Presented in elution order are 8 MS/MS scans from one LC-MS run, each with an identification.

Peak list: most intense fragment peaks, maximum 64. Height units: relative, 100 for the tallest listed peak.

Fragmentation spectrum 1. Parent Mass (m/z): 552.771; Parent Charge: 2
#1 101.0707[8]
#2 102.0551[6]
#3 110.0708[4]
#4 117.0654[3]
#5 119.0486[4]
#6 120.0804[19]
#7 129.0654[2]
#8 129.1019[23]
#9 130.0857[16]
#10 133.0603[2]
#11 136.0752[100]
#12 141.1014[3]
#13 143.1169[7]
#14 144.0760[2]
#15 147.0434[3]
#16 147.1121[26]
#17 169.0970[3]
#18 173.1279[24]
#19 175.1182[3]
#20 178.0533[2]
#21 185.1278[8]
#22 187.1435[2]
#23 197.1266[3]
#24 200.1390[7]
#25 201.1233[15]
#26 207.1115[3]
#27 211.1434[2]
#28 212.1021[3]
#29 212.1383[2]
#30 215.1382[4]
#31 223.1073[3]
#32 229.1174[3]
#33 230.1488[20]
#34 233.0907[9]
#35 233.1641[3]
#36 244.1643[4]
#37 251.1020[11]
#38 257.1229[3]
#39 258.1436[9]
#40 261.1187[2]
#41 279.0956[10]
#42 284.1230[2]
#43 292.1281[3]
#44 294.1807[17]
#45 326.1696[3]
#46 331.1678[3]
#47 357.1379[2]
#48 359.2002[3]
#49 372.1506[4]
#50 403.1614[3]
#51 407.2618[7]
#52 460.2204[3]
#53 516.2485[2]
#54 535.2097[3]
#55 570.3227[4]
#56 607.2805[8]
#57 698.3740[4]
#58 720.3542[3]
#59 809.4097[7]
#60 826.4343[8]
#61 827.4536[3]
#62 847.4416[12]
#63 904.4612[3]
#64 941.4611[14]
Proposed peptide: YDQQYLFK
Reliability: secure
Modifications: none
Calculated mass: 1103.5288 Da
Taxon: Dictyostelium discoideum
Stretches of unproven order: none
Explained peaks:
imm Q	101.0707
imm F	120.0804
y1-18	129.1019
y1-17	130.0857
imm Y	136.0752
y1	147.1121
a2	251.1020
int. QQ	257.1229
b2	279.0956
int. QY	292.1281
y2	294.1807
int. DQQ	372.1506
y3	407.2618
b4	535.2097
y4	570.3227
y5	698.3740
y6-17	809.4097
y6	826.4343
y7	941.4611

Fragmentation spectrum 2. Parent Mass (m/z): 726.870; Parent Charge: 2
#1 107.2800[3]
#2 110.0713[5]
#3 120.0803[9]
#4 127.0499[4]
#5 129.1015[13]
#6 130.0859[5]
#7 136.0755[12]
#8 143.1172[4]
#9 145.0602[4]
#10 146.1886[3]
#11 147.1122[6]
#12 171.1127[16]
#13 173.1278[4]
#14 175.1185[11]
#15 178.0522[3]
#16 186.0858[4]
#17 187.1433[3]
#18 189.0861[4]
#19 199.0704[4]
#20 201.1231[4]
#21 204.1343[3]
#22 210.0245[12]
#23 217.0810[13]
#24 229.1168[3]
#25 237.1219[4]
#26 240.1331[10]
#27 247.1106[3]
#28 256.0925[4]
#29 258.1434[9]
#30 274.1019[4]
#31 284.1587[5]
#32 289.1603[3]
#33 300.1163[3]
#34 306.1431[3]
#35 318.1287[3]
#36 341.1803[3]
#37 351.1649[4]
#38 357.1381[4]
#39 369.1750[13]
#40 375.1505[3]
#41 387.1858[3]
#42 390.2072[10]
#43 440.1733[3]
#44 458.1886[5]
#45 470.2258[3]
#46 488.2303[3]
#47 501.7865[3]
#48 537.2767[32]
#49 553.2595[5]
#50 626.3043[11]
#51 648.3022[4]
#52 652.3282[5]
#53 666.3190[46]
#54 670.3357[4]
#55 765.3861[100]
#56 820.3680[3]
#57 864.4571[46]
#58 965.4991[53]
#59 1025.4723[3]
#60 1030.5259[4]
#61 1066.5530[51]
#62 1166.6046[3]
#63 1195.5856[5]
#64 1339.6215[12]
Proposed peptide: LGSETTVVEFTNR
Reliability: secure
Modifications: none
Calculated mass: 1451.7256 Da
Taxon: Dictyostelium discoideum
Stretches of unproven order: none
Explained peaks:
imm F	120.0803
int. GS-18	127.0499
a2	143.1172
int. GS	145.0602
b2	171.1127
int. TV-28	173.1278
y1	175.1185
int. SE-28	189.0861
int. SE-18	199.0704
int. TV	201.1231
int. SE	217.0810
int. VE	229.1168
b3-18	240.1331
int. GSE-18	256.0925
b3	258.1434
int. GSE	274.1019
y2	289.1603
int. SET-18	300.1163
int. SET	318.1287
b4-18	369.1750
int. GSET	375.1505
b4	387.1858
y3	390.2072
b5-18	470.2258
b5	488.2303
y4	537.2767
y5-18	648.3022
y5	666.3190
y12^2	670.3357
y6	765.3861
y7	864.4571
y8	965.4991
y9	1066.5530
y10	1195.5856

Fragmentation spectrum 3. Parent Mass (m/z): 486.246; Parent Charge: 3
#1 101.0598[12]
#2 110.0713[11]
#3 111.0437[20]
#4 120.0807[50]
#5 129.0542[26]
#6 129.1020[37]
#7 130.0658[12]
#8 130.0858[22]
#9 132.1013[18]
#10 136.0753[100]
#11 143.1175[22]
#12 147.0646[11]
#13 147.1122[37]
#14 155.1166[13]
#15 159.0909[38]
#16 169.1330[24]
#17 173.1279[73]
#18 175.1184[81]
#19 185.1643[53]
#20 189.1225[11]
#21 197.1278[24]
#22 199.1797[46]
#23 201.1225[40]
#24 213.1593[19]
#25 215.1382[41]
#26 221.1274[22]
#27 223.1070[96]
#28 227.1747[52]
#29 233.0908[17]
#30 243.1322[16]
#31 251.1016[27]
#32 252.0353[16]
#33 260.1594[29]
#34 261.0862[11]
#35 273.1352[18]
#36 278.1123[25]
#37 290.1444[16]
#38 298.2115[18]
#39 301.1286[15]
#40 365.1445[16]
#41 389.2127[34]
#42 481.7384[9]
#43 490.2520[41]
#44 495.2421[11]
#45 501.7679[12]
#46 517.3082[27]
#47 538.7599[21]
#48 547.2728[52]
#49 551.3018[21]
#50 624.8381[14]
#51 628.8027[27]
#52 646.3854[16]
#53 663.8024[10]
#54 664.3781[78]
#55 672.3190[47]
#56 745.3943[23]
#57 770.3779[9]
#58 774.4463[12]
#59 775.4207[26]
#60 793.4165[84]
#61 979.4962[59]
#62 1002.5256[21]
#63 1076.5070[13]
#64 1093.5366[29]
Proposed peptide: LSYNWEFKVDR
Reliability: secure
Modifications: none
Calculated mass: 1455.7147 Da
Taxon: Dictyostelium discoideum
Stretches of unproven order: none
Explained peaks:
imm F	120.0807
imm Y	136.0753
imm W	159.0909
a2	173.1279
y1	175.1184
b2	201.1225
int. SY-28	223.1070
int. SY-18	233.0908
int. SY	251.1016
int. NW-28	273.1352
int. YN	278.1123
y2	290.1444
int. NW	301.1286
int. SYN	365.1445
y3	389.2127
y7-17^2	481.7384
y7^2	490.2520
y4	517.3082
y8-17^2	538.7599
y8^2	547.2728
y9^2	628.8027
y10-17^2	663.8024
y5	664.3781
y10^2	672.3190
y6	793.4165
y7	979.4962
y8-17	1076.5070
y8	1093.5366

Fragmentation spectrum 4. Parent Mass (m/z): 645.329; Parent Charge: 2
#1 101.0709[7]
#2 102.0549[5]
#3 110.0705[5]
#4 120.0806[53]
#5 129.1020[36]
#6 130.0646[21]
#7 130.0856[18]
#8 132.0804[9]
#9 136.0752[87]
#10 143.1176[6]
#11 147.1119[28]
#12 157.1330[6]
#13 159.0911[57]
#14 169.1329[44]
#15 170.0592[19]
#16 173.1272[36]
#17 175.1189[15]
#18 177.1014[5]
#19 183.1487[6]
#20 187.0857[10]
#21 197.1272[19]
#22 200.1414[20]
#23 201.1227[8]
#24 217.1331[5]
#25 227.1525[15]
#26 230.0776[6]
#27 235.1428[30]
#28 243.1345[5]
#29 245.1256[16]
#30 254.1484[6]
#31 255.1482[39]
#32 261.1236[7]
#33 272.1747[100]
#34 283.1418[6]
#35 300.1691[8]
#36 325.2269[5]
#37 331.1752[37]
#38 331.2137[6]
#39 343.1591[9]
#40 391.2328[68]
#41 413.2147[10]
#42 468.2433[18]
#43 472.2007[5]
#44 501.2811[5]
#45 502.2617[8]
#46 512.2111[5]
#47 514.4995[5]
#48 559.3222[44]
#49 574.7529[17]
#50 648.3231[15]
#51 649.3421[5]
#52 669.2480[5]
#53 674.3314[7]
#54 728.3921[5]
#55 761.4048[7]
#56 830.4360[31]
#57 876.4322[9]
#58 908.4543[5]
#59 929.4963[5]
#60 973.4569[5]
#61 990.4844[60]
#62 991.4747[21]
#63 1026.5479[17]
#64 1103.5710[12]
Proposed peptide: WINDIEQPFK
Reliability: secure
Modifications: none
Calculated mass: 1288.6452 Da
Taxon: Dictyostelium discoideum
Stretches of unproven order: E6-Q7, P8-F9
Explained peaks:
imm Q	101.0709
imm E	102.0549
imm F	120.0806
y1-18	129.1020
y1-17	130.0856
y1	147.1119
imm W	159.0911
a2	272.1747
b2	300.1691
int. IND	343.1591
y3	391.2328
int. IEQP	468.2433
int. NDIE	472.2007
y4-18	501.2811
y4-17	502.2617
b4-17	512.2111
y5	648.3231
y6	761.4048
y7	876.4322
y8-17	973.4569
y8	990.4844
y9	1103.5710

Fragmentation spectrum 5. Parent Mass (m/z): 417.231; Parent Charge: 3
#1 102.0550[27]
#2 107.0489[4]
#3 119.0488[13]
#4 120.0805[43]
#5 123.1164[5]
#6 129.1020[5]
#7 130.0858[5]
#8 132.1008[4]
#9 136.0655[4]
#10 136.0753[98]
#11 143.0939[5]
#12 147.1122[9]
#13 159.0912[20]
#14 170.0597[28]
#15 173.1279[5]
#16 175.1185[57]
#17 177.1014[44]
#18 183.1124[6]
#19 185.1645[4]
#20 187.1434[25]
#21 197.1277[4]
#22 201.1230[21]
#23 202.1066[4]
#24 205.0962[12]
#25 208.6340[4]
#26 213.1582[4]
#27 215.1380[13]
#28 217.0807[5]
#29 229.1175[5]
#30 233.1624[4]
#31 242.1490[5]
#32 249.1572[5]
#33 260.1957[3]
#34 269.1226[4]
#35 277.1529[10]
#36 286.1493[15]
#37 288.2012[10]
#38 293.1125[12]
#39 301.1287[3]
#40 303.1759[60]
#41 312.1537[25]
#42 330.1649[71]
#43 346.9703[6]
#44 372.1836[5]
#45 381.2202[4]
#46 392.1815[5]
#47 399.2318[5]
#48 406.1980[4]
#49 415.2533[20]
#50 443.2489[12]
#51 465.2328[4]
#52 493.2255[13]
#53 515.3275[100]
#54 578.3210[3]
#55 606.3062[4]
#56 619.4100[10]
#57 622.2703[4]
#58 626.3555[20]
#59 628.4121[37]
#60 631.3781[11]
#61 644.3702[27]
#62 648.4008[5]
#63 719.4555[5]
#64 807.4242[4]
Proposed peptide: ITDLYEVLQR
Reliability: secure
Modifications: none
Calculated mass: 1248.6714 Da
Taxon: Dictyostelium discoideum
Stretches of unproven order: I1-T2
Explained peaks:
imm E	102.0550
imm Y	136.0753
y1	175.1185
int. VL-28	185.1645
a2	187.1434
b2-18	197.1277
int. DL-28	201.1230
y3^2	208.6340
int. VL	213.1582
b2	215.1380
int. TD	217.0807
int. DL	229.1175
int. LQ	242.1490
int. LY-28	249.1572
int. LY	277.1529
y2-17	286.1493
int. YE	293.1125
y2	303.1759
b3-18	312.1537
b3	330.1649
int. DLY	392.1815
y3-17	399.2318
int. LYE	406.1980
a4	415.2533
b4	443.2489
int. TDLY	493.2255
y4	515.3275
b5	606.3062
y5-18	626.3555
y5	644.3702
y6	807.4242

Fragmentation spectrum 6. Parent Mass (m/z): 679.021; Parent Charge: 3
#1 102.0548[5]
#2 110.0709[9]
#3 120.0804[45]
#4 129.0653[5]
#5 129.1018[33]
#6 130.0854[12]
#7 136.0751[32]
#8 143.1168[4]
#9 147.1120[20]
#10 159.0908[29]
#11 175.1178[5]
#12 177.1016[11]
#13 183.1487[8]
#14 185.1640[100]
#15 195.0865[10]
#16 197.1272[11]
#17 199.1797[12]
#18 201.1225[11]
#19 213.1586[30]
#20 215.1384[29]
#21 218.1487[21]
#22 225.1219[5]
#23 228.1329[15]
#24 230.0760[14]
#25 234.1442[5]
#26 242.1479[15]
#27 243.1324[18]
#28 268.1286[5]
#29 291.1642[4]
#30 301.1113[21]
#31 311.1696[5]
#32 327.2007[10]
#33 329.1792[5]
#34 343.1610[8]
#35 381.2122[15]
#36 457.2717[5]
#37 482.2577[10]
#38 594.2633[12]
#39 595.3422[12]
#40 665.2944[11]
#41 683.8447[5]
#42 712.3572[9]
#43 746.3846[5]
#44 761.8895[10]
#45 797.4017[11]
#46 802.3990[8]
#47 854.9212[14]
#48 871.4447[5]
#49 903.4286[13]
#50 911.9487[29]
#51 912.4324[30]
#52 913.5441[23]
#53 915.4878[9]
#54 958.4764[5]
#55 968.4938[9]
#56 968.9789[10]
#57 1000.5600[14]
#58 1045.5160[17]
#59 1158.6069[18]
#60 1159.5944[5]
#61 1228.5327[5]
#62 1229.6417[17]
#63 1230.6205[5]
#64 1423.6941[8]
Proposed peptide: VLNDAVGHALSSFELTYAK
Reliability: secure
Modifications: none
Calculated mass: 2034.0422 Da
Taxon: Dictyostelium discoideum
Stretches of unproven order: F13-E14
Explained peaks:
imm E	102.0548
imm H	110.0709
imm F	120.0804
y1-18	129.1018
y1-17	130.0854
imm Y	136.0751
y1	147.1120
a2	185.1640
int. GH	195.0865
int. LT-18	197.1272
y2-17	201.1225
b2	213.1586
int. LT	215.1384
y2	218.1487
int. EL-18	225.1219
int. LN	228.1329
int. ND	230.0760
int. EL	243.1324
int. NDA	301.1113
b3	327.2007
int. LND	343.1610
y3	381.2122
y4	482.2577
y5	595.3422
y12^2	683.8447
y13^2	712.3572
y14^2	761.8895
y15^2	797.4017
y16^2	854.9212
y7	871.4447
y17-17^2	903.4286
y17^2	911.9487
y8	958.4764
y18^2	968.4938
y9	1045.5160
y10	1158.6069
y11	1229.6417
y13	1423.6941

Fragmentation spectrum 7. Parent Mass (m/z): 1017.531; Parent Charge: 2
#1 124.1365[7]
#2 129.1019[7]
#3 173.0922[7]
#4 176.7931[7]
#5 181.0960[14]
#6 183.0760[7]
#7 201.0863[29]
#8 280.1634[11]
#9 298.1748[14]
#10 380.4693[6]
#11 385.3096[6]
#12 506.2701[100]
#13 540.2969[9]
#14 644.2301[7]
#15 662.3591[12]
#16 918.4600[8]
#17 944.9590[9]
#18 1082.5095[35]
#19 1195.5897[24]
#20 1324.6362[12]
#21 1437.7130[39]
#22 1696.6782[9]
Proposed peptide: EAVPTVLELEQYGVPFSR
Reliability: probable
Modifications: none
Calculated mass: 2033.0470 Da
Taxon: Dictyostelium discoideum
Stretches of unproven order: E1-A2, V3-V6, E10-Y12, G13-V14, P15-R18
Explained peaks:
a2	173.0922
b2-18	183.0760
b2	201.0863
int. VPT-18	280.1634
int. VPT	298.1748
y4	506.2701
int. PTVLE	540.2969
y6	662.3591
y9	1082.5095
y10	1195.5897
y11	1324.6362
y12	1437.7130

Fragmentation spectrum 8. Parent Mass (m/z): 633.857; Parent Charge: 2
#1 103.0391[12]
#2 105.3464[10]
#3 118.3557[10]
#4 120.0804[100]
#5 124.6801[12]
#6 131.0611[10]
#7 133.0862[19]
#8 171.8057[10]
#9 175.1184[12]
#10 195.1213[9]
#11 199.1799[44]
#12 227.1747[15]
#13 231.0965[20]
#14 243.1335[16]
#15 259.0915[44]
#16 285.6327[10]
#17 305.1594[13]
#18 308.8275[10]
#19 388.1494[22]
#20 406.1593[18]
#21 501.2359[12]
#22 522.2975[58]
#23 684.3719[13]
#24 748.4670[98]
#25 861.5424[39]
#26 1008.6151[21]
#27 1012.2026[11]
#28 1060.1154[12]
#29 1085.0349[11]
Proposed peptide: EEFLILSLFR
Reliability: secure
Modifications: none
Calculated mass: 1265.7020 Da
Taxon: Dictyostelium discoideum
Stretches of unproven order: S7-F9
Explained peaks:
imm F	120.0804
y1	175.1184
int. LI-28	199.1799
int. LI	227.1747
a2	231.0965
b2	259.0915
y2-17	305.1594
b3-18	388.1494
b3	406.1593
b4-18	501.2359
y4	522.2975
y6	748.4670
y7	861.5424
y8	1008.6151

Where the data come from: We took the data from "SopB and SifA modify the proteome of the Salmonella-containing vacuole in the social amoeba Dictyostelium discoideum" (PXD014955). Species listed for the study: Dictyostelium discoideum and Salmonella enterica subsp. enterica serovar Typhimurium str. 14028S. The sample: fraction: gel slice 3. Proteins were cut into peptides with trypsin. Peptides were fragmented with HCD and the spectra were recorded on Q Exactive.